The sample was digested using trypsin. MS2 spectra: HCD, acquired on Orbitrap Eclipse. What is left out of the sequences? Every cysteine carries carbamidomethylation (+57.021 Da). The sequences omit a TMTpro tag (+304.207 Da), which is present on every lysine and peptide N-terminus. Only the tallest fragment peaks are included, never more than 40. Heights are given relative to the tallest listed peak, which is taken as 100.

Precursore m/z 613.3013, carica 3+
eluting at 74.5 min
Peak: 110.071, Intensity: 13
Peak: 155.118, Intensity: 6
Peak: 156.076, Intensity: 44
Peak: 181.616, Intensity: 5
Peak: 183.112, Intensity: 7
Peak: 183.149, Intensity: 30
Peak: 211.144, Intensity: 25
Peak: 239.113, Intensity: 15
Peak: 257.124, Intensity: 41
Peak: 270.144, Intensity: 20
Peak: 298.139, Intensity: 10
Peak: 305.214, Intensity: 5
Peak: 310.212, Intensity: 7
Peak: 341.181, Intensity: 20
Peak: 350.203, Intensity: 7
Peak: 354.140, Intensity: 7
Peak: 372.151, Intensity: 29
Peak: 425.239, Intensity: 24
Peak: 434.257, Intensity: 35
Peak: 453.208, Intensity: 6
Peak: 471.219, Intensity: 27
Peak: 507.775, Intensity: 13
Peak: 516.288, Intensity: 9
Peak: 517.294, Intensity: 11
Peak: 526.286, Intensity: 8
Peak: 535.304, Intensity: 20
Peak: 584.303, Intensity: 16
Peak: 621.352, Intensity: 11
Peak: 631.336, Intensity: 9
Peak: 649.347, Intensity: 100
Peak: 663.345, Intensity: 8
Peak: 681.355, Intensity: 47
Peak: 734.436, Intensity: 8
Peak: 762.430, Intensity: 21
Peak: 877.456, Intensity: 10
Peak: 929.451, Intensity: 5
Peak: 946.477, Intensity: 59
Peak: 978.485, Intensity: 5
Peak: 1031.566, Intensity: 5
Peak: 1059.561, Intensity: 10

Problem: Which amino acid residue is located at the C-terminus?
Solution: That is histidine (H).

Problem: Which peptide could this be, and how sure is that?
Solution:
* ETNLDS(+79.97)LPLVDTH (confidence 99%)

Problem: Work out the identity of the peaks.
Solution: y1 = 156.08, y2 = 257.12, y3 = 372.15, y4 = 471.22, y5 = 584.30, y6 = 681.36, y6²⁺ = 341.18, b1 = 434.26, b2 = 535.30, b3 = 649.35, b4 = 762.43, b5 = 877.46, y2-H2O = 239.11, y3-H2O = 354.14, y4-H2O = 453.21, y6-H2O = 663.35, y9-H3PO4 = 978.49, b2-H2O = 517.29, b3-H2O = 631.34, b6-H3PO4 = 946.48, b7-H3PO4 = 1059.56, a3 = 621.35, a4 = 734.44, LP-CO internal = 183.15, LP internal = 211.14, PLV internal = 310.21, PLVD internal = 425.24, PLVDT internal = 526.29, H immonium = 110.07, whole tag = 305.21

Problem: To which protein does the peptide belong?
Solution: Vimentin (VIM, P08670), residues 425 to 437.

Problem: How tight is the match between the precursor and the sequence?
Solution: Expected m/z 613.3016; deviation -0.6 ppm.

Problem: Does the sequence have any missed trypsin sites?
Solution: None present.